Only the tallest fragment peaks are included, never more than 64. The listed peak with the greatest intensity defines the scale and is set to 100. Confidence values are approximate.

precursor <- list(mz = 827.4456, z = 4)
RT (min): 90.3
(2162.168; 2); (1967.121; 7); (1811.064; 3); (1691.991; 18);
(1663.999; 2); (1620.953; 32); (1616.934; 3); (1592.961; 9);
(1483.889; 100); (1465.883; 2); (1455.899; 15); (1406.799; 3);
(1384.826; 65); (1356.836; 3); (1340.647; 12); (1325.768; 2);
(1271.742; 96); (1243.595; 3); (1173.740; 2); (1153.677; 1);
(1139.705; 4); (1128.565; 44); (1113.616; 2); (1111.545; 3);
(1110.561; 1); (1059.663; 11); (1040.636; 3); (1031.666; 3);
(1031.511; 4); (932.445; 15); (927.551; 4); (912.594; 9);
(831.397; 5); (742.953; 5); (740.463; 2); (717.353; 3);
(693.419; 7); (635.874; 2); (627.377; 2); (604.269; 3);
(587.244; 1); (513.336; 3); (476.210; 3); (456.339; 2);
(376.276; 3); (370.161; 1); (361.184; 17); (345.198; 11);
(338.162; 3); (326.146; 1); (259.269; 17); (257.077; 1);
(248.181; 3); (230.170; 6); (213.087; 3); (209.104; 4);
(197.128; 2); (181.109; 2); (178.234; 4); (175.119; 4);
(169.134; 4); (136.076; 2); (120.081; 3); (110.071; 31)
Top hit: [TMT6plex]-DPLK[TMT6plex]FPDLVHAFQPDPVTNIQDGER (secure)
Formula: C144[13C]8H234N36[15N]2O44; Precursor error: +2.5 ppm; Species: Bacillus subtilis
Annotated peaks: 110.071 -> imm H; 120.081 -> imm F; 169.134 -> int PV-CO; 175.119 -> y_1; 181.109 -> int HA-CO; 197.128 -> int PV; 209.104 -> int HA; 213.087 -> int PD; 230.170 -> intact tag; 345.198 -> b_1; 361.184 -> y_3; 476.210 -> y_4; 587.244 -> y_5-NH3; 604.269 -> y_5; 717.353 -> y_6; 831.397 -> y_7; 912.594 -> b_4; 927.551 -> int PLK[TMT6plex]FPD; 932.445 -> y_8; 1031.511 -> y_9; 1031.666 -> a_5; 1059.663 -> b_5; 1110.561 -> y_10-H2O; 1111.545 -> y_10-NH3; 1128.565 -> y_10; 1243.595 -> y_11; 1271.742 -> b_7; 1340.647 -> y_12; 1356.836 -> a_8; 1384.826 -> b_8; 1455.899 -> a_9; 1465.883 -> b_9-H2O; 1483.889 -> b_9; 1592.961 -> a_10; 1620.953 -> b_10; 1663.999 -> a_11; 1691.991 -> b_11; 1967.121 -> b_13; 2162.168 -> b_15-NH3

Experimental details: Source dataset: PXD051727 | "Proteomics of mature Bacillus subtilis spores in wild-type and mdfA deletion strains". The biological source of the sample is Bacillus subtilis PY79. Conditions of this sample: strain: PY79; material: mature spores; extract: high pH reversed-phase peptide fraction; fraction: 5. Proteins were subjected to digestion with trypsin. What were the spectra measured on? Orbitrap Fusion.